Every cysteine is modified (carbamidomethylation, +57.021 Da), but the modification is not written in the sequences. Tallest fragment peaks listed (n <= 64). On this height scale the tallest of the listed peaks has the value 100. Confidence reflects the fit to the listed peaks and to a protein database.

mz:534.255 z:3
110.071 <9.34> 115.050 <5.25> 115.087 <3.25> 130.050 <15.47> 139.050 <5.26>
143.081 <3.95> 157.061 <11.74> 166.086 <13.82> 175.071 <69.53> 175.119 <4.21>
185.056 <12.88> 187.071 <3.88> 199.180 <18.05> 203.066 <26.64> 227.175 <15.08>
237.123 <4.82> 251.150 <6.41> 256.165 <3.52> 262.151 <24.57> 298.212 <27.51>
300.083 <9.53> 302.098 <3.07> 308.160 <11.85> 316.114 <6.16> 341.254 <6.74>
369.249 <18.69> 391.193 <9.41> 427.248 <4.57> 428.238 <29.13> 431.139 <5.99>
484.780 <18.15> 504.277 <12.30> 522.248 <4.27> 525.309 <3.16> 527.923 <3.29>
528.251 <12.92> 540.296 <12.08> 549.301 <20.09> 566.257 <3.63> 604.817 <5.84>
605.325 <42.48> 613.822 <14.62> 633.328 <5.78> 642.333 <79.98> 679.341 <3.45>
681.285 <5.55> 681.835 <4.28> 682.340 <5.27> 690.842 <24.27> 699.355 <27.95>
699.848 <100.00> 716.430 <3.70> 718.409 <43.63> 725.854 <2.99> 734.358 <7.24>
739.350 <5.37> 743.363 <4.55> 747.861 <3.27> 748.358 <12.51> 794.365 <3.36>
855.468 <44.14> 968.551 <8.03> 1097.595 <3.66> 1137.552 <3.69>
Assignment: DSN(+0.98)GEEIHLTLESR (confidence 99%)
Calculated monoisotopic mass: 1599.7376 Da
Intensity explained: 72%
Cleavages seen: 13 of 13
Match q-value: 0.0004
Organism: Caenorhabditis elegans
Observed mass: 1599.743 Da
Annotated peaks: y12(2+) = 699.848, y11(2+) = 642.333, a2 = 175.071, y7 = 855.468, y6 = 718.409, y5 = 605.325, y7(2+) = 428.238, b2 = 203.066, y2 = 262.151, y12-H2O(2+) = 690.842, y9(2+) = 549.301, y8(2+) = 484.780, y10(2+) = 613.822, prec-H2O(3+) = 528.251, b2-H2O = 185.056, y4 = 504.277, y9-H2O(2+) = 540.296, b3-H2O = 300.083, y3 = 391.193, H immonium = 110.071, y8 = 968.551, y13-H2O(2+) = 734.358, int. IH = 251.150, int. GEE = 316.114, int. N(+0.98)GEE = 431.139, y10-H2O(2+) = 604.817, y11-H2O(2+) = 633.328, y13(2+) = 743.363, y1 = 175.119, int. GE = 187.071, y9 = 1097.595, int. N(+0.98)GE = 302.098

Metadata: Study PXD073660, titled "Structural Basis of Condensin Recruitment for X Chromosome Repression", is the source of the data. Species sampled: Caenorhabditis elegans. Sample conditions: treatment: BS3 cross-linking; dose: 0.5 mM BS3; extract: in-gel trypsin digest of cross-linked bands. Proteins were digested with trypsin. Mass spectrometer: Orbitrap Ascend.